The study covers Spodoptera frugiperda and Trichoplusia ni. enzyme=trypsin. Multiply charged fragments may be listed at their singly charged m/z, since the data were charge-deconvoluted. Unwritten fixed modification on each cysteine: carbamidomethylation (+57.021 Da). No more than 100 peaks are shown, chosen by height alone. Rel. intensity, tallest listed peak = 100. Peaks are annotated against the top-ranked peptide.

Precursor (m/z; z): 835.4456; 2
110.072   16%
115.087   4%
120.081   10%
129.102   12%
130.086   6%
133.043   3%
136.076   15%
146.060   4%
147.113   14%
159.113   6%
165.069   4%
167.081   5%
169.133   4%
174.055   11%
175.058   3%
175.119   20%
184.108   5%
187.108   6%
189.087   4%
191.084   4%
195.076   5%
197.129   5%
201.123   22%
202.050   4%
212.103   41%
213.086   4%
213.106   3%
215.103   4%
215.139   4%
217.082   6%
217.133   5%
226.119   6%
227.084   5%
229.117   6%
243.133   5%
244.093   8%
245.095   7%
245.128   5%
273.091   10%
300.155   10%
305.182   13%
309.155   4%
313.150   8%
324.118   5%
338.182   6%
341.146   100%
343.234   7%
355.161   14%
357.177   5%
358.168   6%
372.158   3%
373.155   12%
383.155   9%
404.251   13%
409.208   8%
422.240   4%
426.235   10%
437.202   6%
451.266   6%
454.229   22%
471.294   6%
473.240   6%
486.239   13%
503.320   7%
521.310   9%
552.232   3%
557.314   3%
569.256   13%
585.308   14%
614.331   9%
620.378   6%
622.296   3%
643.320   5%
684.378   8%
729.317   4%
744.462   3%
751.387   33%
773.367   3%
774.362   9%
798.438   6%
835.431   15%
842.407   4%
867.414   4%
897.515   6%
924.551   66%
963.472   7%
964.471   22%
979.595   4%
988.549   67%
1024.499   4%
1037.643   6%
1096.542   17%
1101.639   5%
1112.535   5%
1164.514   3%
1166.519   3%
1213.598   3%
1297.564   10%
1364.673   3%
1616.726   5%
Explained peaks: y1-18 at 129.102 | y1-17 at 130.086 | y1 at 147.113 | a2 at 201.123 | b2 at 229.117 | y3 at 305.182 | y4 at 404.251 | y5 at 503.320 | b5-17 at 552.232 | b5 at 569.256 | y7 at 744.462 | y9-64 at 924.551 | y9 at 988.549 | y10 at 1101.639
Match: DLPNEIPM[+15.9949]QLVVGTK
Posterior probability: 0.99
Modifications: oxidation on M8
Mass error: +0.6 ppm
Matched intensity: 25%
Backbone bonds with an ion: 8 of 14
Protein match: Protein lin-9 homolog isoform X1 (LOC118263932, A0A9R0CX13)
Taxon: Spodoptera frugiperda
Order taken from the database: D1-L2, P3-E5, P7-M8, Q9-L10, G13-T14